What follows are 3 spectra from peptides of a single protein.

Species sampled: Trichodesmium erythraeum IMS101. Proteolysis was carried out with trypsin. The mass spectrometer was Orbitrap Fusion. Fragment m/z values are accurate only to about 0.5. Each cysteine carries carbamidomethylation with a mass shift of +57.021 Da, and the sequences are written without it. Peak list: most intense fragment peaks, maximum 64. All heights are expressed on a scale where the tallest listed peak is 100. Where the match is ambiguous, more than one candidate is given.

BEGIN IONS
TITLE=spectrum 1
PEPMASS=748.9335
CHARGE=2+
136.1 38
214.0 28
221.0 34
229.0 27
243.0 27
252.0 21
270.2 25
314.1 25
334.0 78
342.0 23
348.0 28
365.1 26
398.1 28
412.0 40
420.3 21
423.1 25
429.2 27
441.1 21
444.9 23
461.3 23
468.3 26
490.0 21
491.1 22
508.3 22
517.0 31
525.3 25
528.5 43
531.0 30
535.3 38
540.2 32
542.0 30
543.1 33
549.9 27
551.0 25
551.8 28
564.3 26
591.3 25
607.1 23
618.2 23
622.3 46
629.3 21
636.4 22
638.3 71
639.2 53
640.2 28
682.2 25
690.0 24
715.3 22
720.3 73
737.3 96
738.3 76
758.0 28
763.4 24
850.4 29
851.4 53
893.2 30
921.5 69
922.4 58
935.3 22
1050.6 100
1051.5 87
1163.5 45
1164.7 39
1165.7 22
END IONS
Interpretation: YGLLEAIVHLVNR (99%)
Annotated peaks:
- y9, 1050.6
- y6, 737.3
- b3, 334.0
- y5, 638.3
- y8, 921.5
- y10, 1163.5
- y10 M+1, 1164.7
- b2, 221.0
- y7, 850.4
- b4-H2O, 429.2
- y8++, 461.3
- b6-H2O, 629.3

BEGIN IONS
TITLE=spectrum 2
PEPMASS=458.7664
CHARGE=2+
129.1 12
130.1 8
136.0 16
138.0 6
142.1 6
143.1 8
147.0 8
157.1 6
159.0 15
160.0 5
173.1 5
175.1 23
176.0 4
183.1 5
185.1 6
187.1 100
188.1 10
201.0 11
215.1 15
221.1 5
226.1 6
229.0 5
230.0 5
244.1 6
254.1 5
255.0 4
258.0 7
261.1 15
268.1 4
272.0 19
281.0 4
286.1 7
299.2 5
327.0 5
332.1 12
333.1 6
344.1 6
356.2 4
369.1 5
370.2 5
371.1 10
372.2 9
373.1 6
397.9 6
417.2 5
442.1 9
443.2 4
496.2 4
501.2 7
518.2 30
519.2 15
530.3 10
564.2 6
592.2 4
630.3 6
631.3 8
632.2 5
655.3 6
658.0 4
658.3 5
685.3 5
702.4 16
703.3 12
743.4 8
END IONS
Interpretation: TLAIWANK (99%)
Annotated peaks:
- a2, 187.1
- y4, 518.2
- y6, 702.4
- W immonium, 159.0
- y2, 261.1
- b2, 215.1
- y3, 332.1
- y1-H2O, 129.1
- y5, 631.3
- y1, 147.0
- b3, 286.1
- y4-NH3, 501.2
- y2-NH3, 244.1
- b3-H2O, 268.1

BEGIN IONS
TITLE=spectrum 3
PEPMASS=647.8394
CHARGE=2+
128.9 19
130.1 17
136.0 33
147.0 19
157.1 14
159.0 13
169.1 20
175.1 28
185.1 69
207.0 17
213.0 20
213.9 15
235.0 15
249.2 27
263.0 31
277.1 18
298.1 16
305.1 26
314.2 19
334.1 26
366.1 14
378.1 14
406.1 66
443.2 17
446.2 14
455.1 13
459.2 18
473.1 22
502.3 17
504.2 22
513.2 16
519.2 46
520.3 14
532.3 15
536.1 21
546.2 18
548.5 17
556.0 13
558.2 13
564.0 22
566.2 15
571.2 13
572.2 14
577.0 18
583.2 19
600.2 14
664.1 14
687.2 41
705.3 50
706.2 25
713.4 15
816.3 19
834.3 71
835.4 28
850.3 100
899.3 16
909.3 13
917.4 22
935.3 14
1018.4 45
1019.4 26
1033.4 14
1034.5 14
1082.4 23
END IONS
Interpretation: VLTM[Oxidation]EWITGTK (99%)
Annotated peaks:
- y7, 834.3
- a2, 185.1
- y4, 406.1
- y6, 705.3
- y5, 519.2
- y7 M+1, 835.4
- y3, 305.1
- y6 M+1, 706.2
- y9, 1082.4
- b2, 213.0
- b3, 314.2
- y7-H2O, 816.3
- y1, 147.0
- b4-H2O, 443.2
- b5-H2O, 572.2
- y5 M+1, 520.3
- W immonium, 159.0

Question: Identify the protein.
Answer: ABC-1 (Tery_3296, Q10ZC0).

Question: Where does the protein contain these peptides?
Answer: TLAIWANK (225-232), VLTMEWITGTK (292-302), YGLLEAIVHLVNR (371-383).

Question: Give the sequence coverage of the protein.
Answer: Sequence coverage: 32/684 residues, 5%.